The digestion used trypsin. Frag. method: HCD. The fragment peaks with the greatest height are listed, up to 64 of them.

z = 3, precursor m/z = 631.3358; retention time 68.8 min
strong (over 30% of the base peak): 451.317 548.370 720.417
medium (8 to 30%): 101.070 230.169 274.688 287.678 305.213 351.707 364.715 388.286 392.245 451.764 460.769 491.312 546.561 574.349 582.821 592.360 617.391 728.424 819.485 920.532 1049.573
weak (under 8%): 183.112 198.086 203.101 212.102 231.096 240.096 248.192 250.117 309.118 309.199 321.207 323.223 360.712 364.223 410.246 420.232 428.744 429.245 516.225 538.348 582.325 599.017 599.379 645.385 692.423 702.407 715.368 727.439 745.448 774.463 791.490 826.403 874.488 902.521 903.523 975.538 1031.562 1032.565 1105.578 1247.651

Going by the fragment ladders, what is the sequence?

In neutral form, the 3+ precursor at m/z 631.3358 has a mass of 1890.986 Da.

From a start of water plus a proton (19.018), the y ions read from the C-terminal end:
y1 451.317: +432.299 = K(+304.21)
y2 548.370: +97.053 = P
y3 715.368: +166.998 = S(+79.97)
Mass difference, last y ion to MH+: 1176.62 = a gap, not read here

b ladder as read from the N-terminus, with a proton (1.007) as the base:
b1 392.245: +391.238 = S with the terminal +304.21
b2 491.312: +99.067 = V
b3 592.360: +101.048 = T
b4 720.417: +128.057 = Q
b5 819.485: +99.068 = V
b6 920.532: +101.047 = T
b7 1049.573: +129.041 = E

Joining the ladders at b 1049.573 and y 715.368: 128.06 = Q

The peptide assignment is [TMTpro]-SVTQVTEQS[Phospho]PK[TMTpro], for which the calculated mass is 1890.995 Da.

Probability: 99%
Annotated peaks:
ion	m/z
imm(Q)	101.070
int TE-28	203.101
int TE	231.096
y2(2+)	274.688
tag ion	305.213
y3-98(2+)	309.199
b1	392.245
y1	451.317
b2	491.312
y2	548.370
b3-18	574.349
b3	592.360
y3-98	617.391
a4	692.423
b4-18	702.407
y3	715.368
b4	720.417
y4-98	745.448
a5	791.490
b5	819.485
y4-17	826.403
y5-98	874.488
b6-18	902.521
b6-18+i	903.523
b6	920.532
y6-98	975.538
b7-18	1031.562
b7-18+i	1032.565
b7	1049.573